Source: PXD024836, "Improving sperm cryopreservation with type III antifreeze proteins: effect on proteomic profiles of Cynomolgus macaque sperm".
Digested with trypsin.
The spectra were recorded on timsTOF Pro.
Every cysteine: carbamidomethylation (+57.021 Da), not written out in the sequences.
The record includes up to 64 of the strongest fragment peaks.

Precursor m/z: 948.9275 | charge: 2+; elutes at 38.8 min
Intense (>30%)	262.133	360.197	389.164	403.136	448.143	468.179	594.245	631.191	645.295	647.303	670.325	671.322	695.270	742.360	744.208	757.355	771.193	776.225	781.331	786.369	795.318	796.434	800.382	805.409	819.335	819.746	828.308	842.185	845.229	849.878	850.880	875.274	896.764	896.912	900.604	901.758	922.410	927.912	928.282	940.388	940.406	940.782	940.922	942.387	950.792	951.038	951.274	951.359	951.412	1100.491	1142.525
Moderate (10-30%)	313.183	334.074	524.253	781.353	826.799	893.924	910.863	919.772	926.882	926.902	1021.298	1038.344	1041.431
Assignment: AQLGN[Ammonia-loss]GSSVDEVSFYANR - 30%; else AQ[Ammonia-loss]LGNGSSVDEVSFYANR - 5%
These differ only in where the modification sits.
Fragment assignments for the leading candidate: 313.183 b3 | 360.197 y3 | 594.245 b7-NH3 | 670.325 y5 | 757.355 y6 | 940.406 p-NH3++ | 1041.431 b11 | 1100.491 y9